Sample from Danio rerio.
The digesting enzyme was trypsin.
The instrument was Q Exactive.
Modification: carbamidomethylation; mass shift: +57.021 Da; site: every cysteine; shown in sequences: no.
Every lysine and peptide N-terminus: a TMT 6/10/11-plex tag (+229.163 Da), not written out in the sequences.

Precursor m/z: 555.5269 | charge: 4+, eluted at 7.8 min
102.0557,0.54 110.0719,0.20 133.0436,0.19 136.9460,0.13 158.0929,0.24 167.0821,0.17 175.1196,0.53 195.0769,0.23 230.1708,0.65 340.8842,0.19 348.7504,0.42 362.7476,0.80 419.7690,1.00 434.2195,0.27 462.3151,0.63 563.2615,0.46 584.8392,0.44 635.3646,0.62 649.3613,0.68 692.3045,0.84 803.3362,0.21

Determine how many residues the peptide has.
Length: 14 residues.

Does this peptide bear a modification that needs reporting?
No, there is none to report.

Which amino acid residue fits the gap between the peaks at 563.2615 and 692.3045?
The observed gap, 129.0430, agrees with the residue mass of glutamate (E), 129.0426.

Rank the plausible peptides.
KHNLCGETEEEQMR
Confidence: secure

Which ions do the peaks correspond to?
102.0557  imm. E
110.0719  imm. H
133.0436  imm. C(cam)
158.0929  y1-NH3
175.1196  y1
230.1708  tag ion
362.7476  b2²⁺
419.7690  b3²⁺
434.2195  y3
563.2615  y4
584.8392  b6²⁺
649.3613  b7²⁺
692.3045  y5
803.3362  y6-H2O

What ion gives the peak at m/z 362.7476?
The annotation at m/z 362.7476 is b2²⁺, which stands for the first 2 residues (KH), charge 2+.

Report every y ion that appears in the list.
y1, y3, y4 and y5.